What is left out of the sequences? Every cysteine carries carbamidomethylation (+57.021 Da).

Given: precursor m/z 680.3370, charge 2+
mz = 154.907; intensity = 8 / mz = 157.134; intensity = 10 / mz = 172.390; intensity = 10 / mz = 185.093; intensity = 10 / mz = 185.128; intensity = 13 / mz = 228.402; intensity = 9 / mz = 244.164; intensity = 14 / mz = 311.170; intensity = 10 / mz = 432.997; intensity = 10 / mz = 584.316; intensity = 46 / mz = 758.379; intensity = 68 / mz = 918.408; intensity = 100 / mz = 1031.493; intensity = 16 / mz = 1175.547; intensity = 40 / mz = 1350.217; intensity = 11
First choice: LAGSLCSSPAGSPR (prob. 90%)
Elemental formula: C55H94N18O20S
Calculated monoisotopic mass: 1358.6612 Da
Matched intensity: 84%
Backbone bonds with an ion: 5 of 13
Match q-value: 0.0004
Protein match: Kinase D-interacting substrate of 220 kDa B isoform X1 (LOC113506311, A0A7E5WVV6)
Position in protein: 1529-1542
Organism: Trichoplusia ni
Order not shown by the fragments: L1-A2, G3-S4, P9-R14
Matched peaks: 157.134 (a2); 185.093 (SP internal); 185.128 (b2); 311.170 (b4-H2O); 584.316 (y6); 758.379 (y8); 918.408 (y9); 1031.493 (y10); 1175.547 (y12)

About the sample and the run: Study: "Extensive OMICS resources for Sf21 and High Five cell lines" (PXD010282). The study's record names Spodoptera frugiperda and Trichoplusia ni. Sample conditions: strain: High Five; material: cells; extract: tryptic peptides, high pH reversed-phase prefractionated; method: MaxQuant Andromeda peak list, HCD FTMS. enzyme=trypsin. Fragments with a clear isotope pattern were recalculated as singly charged ions.